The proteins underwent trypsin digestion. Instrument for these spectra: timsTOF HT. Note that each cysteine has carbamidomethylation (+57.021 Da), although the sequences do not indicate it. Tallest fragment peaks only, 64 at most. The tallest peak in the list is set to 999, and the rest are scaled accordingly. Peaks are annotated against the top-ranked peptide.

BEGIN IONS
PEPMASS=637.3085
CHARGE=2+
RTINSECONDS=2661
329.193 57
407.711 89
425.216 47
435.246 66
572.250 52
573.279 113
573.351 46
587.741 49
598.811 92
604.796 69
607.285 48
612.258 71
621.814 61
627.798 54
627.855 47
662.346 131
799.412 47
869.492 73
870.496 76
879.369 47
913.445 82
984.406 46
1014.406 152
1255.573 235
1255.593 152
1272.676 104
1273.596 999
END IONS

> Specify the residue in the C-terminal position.
K (lysine).

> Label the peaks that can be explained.
662.346 → y5
799.412 → y6 +H
913.445 → y7 +N
573.279 → y9++ +MT
612.258 → b6
1014.406 → b9 +WTD
1273.596 → precursor

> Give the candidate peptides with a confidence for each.
1. GAMTNHWTDIK: 99%

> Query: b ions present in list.
b6 and b9.

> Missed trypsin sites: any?
No missed sites.